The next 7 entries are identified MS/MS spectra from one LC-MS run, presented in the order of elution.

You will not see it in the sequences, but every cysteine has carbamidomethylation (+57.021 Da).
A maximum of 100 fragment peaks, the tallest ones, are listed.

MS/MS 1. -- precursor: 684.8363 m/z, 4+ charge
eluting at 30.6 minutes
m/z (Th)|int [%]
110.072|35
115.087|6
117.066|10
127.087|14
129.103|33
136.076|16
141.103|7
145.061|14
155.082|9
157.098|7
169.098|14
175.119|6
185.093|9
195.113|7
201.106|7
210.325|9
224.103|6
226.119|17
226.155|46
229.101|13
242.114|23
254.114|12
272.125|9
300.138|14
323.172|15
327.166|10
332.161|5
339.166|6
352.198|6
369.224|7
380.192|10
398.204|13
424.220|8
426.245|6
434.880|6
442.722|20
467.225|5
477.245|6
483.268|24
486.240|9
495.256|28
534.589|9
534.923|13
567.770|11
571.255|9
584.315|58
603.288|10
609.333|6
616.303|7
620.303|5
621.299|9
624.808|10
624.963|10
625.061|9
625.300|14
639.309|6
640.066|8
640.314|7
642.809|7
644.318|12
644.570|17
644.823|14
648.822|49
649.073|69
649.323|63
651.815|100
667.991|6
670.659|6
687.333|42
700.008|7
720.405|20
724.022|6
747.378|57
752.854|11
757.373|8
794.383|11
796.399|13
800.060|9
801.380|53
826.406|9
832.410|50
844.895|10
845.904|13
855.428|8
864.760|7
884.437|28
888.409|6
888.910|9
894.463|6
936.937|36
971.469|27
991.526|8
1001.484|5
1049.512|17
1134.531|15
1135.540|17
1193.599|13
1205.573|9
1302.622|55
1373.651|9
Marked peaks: y1+ (175.119), y3+ (369.224), y4+ (426.245), y5+ (483.268), y6+ (584.315), y7+ (747.378), y8+ (884.437), y8++ (442.722), y9+ (971.469), y9++ (486.240), y10+ (1134.531), y10++ (567.770), y11+ (1205.573), y11++ (603.288), y12+ (1302.622), y12++ (651.815), y12+++ (434.880), y13+ (1373.651), y13++ (687.333), y14++ (752.854), y15++ (801.380), y15+++ (534.589), y16++ (844.895), y17++ (888.409), y18++ (936.937), y18+++ (624.963), y20++ (1049.512), y20+++ (700.008), y22+++ (757.373), y23+++ (800.060), y24+++ (832.410), y25+++ (864.760), y25++++ (648.822), b2+ (145.061), b3+ (242.114), b4+ (339.166), b5+ (467.225), b7+ (639.309), y3-NH3+ (352.198), y12-H2O++ (642.809), b3-H2O+ (224.103), b7-H2O+ (621.299), b9-NH3++ (424.220), a2+ (117.066), GP-CO internal (127.087), AP-CO internal (141.103), GP internal (155.082), PS-CO internal (157.098), AP internal (169.098), PS internal (185.093), PP internal (195.113), PM-CO internal (201.106), PQ internal (226.119), PK internal (226.155), PM internal (229.101), PSS-H2O internal (254.114), PSS internal (272.125), PMA internal (300.138), PPQ internal (323.172), PQT internal (327.166), PAY internal (332.161), GPPQ internal (380.192), PQTA internal (398.204), PPQTA internal (495.256), PSSPMA internal (571.255), imm(H) (110.072), imm(Y) (136.076), y15+++ iso1 (534.923), y18+++ iso1 (625.300), y25++++ iso1 (649.073), y25++++ iso2 (649.323), y17++ iso1 (888.910), y10+ iso1 (1135.540)
Rank 1: SGPPQTAPKPSSPMAPAYSHYTGGPPR
Confidence in the match: near certain
Precursor mass error: +1.3 ppm
Protein: PDZ and LIM domain protein 5-like isoform X1 (LOC116308055, A0A6P8J2Q6)
Location: 146-172
Precursor neutral mass: 2735.316 Da

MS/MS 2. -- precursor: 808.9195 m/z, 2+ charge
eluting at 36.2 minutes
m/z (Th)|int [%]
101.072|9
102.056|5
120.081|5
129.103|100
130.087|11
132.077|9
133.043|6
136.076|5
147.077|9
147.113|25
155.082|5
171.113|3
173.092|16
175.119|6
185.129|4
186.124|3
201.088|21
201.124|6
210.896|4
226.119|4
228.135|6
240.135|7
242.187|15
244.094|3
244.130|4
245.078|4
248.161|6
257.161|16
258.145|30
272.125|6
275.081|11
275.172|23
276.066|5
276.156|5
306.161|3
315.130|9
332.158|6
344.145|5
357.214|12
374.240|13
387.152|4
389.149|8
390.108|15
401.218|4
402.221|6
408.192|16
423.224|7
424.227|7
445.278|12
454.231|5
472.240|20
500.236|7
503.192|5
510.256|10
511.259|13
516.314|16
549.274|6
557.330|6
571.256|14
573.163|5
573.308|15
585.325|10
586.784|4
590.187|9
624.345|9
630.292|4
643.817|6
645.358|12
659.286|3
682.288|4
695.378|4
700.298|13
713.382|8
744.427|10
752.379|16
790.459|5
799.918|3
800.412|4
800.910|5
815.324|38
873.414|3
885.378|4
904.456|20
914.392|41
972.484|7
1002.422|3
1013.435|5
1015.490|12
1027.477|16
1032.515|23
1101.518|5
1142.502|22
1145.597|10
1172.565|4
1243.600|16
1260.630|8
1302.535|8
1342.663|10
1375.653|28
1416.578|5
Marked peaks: y1+ (147.113), y2+ (275.172), y3+ (374.240), y4+ (445.278), y5+ (516.314), y6+ (645.358), y7+ (744.427), y8+ (904.456), y9+ (1032.515), y10+ (1145.597), y10++ (573.308), y11+ (1260.630), y12+ (1375.653), y13++ (752.379), b2+ (242.187), b3+ (357.214), b4+ (472.240), b5+ (585.325), b6+ (713.382), b7+ (873.414), b8+ (972.484), b9+ (1101.518), b10+ (1172.565), b10++ (586.784), b11+ (1243.600), b12+ (1342.663), y1-H2O+ (129.103), y1-NH3+ (130.087), y2-H2O+ (257.161), y2-NH3+ (258.145), y9-NH3+ (1015.490), b4-H2O+ (454.231), b6-H2O+ (695.378), a5+ (557.330), parent-H2O++ (799.918), parent-NH3++ (800.412), EAA internal (272.125), DDI internal (344.145), CVE internal (389.149), imm(Q) (101.072), imm(E) (102.056), imm(C(cam)) (133.043), parent-NH3++ iso1 (800.910)
Rank 1: LKDDIQCVEAAVQK
Confidence in the match: near certain
Precursor mass error: +0.3 ppm
Protein: Nesprin-1-like (LOC116308019, A0A6P8J3K3)
Location: 8453-8466
Precursor neutral mass: 1615.824 Da

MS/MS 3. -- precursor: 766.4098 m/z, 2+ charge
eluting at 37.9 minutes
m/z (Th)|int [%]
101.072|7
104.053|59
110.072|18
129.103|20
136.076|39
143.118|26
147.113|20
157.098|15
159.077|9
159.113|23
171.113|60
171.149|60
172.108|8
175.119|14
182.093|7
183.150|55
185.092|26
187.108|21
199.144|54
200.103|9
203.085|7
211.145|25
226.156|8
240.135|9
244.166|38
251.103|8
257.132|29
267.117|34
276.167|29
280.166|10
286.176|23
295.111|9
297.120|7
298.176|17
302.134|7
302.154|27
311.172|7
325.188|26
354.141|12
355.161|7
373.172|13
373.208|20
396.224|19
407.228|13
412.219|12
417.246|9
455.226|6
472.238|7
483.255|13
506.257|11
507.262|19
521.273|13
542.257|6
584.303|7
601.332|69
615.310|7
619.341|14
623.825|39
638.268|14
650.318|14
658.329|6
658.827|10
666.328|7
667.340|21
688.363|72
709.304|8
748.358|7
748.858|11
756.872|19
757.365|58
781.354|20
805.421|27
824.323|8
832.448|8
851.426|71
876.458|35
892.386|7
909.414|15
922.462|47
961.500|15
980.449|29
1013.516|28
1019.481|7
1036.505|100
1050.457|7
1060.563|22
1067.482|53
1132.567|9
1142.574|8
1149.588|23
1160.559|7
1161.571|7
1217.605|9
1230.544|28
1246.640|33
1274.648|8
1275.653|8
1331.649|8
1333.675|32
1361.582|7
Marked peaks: y1+ (175.119), y7+ (832.448), y8+ (961.500), y9+ (1060.563), y11+ (1274.648), b2+ (159.077), b4+ (373.172), b5+ (472.238), b3-H2O+ (240.135), b4-H2O+ (355.161), y11+ iso1 (1275.653)
Rank 1: SAVDVVEADTELKR
Confidence in the match: very likely
Precursor mass error: +10.5 ppm
Protein: NACHT domain- and WD repeat-containing protein 1-like isoform X1 (LOC116288205, A0A6P8H377)
Location: 231-244
Precursor neutral mass: 1530.805 Da
Likely also present: QANGFHAWLTETR/2 at m/z 765.88, with b2+ (200.103), y2+ (276.167), y4+ (506.257), y5+ (619.341), y6+ (805.421), y7+ (876.458), y8+ (1013.516), y10+ (1217.605), y11+ (1331.649)

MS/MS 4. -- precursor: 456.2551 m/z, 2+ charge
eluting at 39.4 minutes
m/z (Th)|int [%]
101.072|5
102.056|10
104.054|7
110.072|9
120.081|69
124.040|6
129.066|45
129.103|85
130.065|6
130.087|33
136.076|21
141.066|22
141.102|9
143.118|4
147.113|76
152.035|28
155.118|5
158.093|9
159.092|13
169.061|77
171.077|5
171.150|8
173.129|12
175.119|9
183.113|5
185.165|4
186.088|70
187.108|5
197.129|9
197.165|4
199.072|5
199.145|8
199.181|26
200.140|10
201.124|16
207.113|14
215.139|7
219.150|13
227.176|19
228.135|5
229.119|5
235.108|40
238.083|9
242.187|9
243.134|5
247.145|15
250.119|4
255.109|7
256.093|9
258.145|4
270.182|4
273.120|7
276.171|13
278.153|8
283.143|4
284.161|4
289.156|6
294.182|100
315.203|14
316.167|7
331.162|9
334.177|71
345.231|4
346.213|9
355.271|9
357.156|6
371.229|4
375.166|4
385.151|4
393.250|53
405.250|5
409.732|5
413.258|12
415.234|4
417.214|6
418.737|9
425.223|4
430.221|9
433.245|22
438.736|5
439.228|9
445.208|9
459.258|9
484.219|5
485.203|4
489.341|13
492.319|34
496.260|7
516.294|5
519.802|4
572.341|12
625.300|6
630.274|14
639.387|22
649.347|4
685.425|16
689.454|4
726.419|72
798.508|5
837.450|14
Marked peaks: y1+ (147.113), y2+ (294.182), y3+ (393.250), y4+ (492.319), y5+ (639.387), y6+ (726.419), b2+ (186.088), b3+ (273.120), y1-H2O+ (129.103), y1-NH3+ (130.087), y2-H2O+ (276.171), y7-NH3+ (837.450), y7-H2O++ (418.737), b2-NH3+ (169.061), b3-H2O+ (255.109), b3-NH3+ (256.093), a2+ (158.093), VV-CO internal (171.150), VV internal (199.145), SF-CO internal (207.113), FV-CO internal (219.150), SF internal (235.108), FV internal (247.145), SFV-H2O internal (316.167), SFV internal (334.177), FVV internal (346.213), SFVV internal (433.245), imm(Q) (101.072), imm(F) (120.081)
Rank 1: GQSFVVFK
Confidence in the match: near certain
Precursor mass error: +4.8 ppm
Protein: U1 small nuclear ribonucleoprotein A-like isoform X1 (LOC116308596, A0A6P8J5F7)
Location: 50-57
Precursor neutral mass: 910.496 Da
Likely also present: KSDPSDIEAFMK/3 at m/z 456.56, with y2+ (278.153), b3+ (331.162), y3+ (425.223), y4+ (496.260), y5+ (625.300), b6+ (630.274)

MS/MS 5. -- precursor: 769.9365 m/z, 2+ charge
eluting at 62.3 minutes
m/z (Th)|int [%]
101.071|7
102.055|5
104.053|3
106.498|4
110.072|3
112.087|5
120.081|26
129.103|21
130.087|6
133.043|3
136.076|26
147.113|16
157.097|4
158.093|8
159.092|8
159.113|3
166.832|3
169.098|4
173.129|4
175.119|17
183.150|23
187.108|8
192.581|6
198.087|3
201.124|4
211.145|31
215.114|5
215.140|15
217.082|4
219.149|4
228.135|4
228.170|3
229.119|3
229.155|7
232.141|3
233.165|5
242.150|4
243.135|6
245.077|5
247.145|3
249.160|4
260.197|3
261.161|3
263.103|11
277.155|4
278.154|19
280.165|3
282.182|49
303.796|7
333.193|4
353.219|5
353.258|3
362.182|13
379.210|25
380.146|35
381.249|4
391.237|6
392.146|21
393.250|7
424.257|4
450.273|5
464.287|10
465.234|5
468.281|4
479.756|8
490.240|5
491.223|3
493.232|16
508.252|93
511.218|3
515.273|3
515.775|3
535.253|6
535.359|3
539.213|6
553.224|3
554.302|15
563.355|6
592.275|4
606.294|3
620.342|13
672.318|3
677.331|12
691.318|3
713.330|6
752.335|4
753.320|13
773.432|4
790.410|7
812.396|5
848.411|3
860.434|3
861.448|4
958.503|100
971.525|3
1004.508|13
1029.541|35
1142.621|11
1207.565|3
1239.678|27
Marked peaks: y1+ (147.113), y4+ (535.253), y5+ (606.294), y6+ (677.331), y7+ (790.410), y8+ (861.448), y9+ (958.503), y9++ (479.756), y10+ (1029.541), y10++ (515.273), y11+ (1142.621), y12+ (1239.678), y12++ (620.342), b2+ (187.108), y1-H2O+ (129.103), y1-NH3+ (130.087), y2-H2O+ (228.170), y2-NH3+ (229.155), b2-H2O+ (169.098), b3-H2O+ (282.182), b6-H2O+ (563.355), a2+ (159.113), LAPA internal (353.219), PALAA internal (424.257), PLAPA internal (450.273), imm(E) (102.055), imm(C(cam)) (133.043), y10++ iso1 (515.775)
Rank 1: VSLPLAPALAACEVK
Confidence in the match: near certain
Precursor mass error: +3.0 ppm
Precursor neutral mass: 1537.858 Da

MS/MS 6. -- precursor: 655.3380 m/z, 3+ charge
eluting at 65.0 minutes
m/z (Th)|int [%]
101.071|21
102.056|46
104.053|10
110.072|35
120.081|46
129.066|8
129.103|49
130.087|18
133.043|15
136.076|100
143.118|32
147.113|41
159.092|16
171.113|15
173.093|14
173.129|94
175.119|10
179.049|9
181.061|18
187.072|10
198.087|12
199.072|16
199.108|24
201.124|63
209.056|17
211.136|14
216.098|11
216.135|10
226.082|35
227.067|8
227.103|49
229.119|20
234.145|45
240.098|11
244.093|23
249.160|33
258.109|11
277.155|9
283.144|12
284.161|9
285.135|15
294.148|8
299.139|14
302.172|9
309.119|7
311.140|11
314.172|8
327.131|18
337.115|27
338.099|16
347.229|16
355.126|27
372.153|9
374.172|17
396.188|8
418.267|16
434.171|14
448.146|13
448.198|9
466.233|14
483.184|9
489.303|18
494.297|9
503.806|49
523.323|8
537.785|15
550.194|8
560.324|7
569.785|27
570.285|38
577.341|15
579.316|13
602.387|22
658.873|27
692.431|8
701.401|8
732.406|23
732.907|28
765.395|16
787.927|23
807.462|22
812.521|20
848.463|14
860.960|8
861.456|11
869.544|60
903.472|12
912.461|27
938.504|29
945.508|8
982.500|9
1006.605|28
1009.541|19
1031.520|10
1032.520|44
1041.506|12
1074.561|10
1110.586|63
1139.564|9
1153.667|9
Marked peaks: y1+ (147.113), y2+ (234.145), y3+ (347.229), y4+ (418.267), y5+ (489.303), y6+ (602.387), y8+ (812.521), y9+ (869.544), y10+ (1006.605), y10++ (503.806), y11+ (1153.667), y11++ (577.341), y12++ (658.873), y13++ (732.406), y15++ (860.960), b2+ (244.093), y1-H2O+ (129.103), y1-NH3+ (130.087), y2-H2O+ (216.135), y4-NH3++ (201.124), y14-NH3++ (787.927), b2-H2O+ (226.082), b2-NH3+ (227.067), b3-H2O+ (355.126), b4-H2O+ (483.184), a1+ (102.056), a2+ (216.098), parent++ (982.500), EQ-H2O internal (240.098), EQ internal (258.109), FY-CO internal (283.144), FH internal (285.135), FY internal (311.140), NEQ internal (372.153), YFH internal (448.198), imm(Q) (101.071), imm(H) (110.072), imm(F) (120.081), imm(Y) (136.076), y13++ iso1 (732.907), y15++ iso1 (861.456)
Rank 1: ENEQFYFHGPILAALSK
Confidence in the match: near certain
Precursor mass error: +4.2 ppm
Precursor neutral mass: 1962.992 Da
Likely also present: TVTAMDVVYALK/2 at m/z 655.86, with b3+ (302.172), y4+ (494.297), y6+ (692.431), y7+ (807.462), y8+ (938.504), y9+ (1009.541), y10+ (1110.586)

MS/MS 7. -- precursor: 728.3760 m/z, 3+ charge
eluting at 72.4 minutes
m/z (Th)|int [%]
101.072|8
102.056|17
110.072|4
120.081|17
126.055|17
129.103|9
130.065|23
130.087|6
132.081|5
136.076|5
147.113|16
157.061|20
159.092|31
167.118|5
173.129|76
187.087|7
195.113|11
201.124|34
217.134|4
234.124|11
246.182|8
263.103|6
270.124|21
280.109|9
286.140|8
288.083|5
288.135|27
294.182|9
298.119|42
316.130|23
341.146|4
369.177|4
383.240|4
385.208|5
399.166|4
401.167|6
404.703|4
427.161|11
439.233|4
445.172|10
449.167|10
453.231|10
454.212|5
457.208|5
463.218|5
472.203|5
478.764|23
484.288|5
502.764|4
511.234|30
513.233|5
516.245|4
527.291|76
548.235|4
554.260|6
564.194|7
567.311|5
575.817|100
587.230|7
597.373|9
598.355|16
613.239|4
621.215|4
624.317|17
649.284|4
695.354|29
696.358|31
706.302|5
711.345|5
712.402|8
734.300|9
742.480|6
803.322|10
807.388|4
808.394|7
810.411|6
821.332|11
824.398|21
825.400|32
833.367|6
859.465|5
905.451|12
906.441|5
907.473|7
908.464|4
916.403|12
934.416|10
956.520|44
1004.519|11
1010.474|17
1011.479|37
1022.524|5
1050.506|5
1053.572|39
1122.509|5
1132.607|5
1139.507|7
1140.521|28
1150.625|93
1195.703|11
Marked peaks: y1+ (147.113), y2+ (246.182), y3+ (383.240), y4+ (484.288), y5+ (597.373), y6+ (712.402), y7+ (859.465), y8+ (956.520), y8++ (478.764), y9+ (1053.572), y9++ (527.291), y10+ (1150.625), y10++ (575.817), b2+ (201.124), b4+ (463.218), b6+ (649.284), b8+ (821.332), b9+ (934.416), y1-H2O+ (129.103), y1-NH3+ (130.087), y10-H2O+ (1132.607), b5-H2O+ (516.245), b8-H2O+ (803.322), b9-H2O+ (916.403), a2+ (173.129), PP-CO internal (167.118), PP internal (195.113), FD internal (263.103), DGL internal (286.140), DDG internal (288.083), VPP internal (294.182), DGLV internal (385.208), DDGL internal (401.167), PPPF internal (439.233), FDAD internal (449.167), PPFD internal (457.208), PPPFD internal (554.260), PFDITH internal (711.345), imm(H) (110.072), imm(F) (120.081)
Rank 1: TVFDADDGLVPPPFDITHVK
Confidence in the match: near certain
Precursor mass error: +5.3 ppm
Protein: N-acetyl-D-glucosamine kinase (LOC116301978, A0A6P8IJX4)
Location: 170-189
Precursor neutral mass: 2182.106 Da

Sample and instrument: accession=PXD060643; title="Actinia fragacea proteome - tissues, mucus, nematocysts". Sample origin: Actinia fragacea. Proteome survey of the sea anemone Actinia fragacea, comparing the venomous nematocyst extract with four tissues (acrorhagi, tentacles, mesenteric filaments, column) and mucus secretion. Nematocysts were isolated from pooled tentacles of specimen batches, and tissues and mucus were dissected from three specimens, to catalogue toxins, antimicrobial peptides and other bioactive proteins. Sample conditions: extract: SDT buffer protein extract, trypsin digest. The proteins were cleaved with trypsin. Instrument: Q Exactive HF (fragmentation by HCD).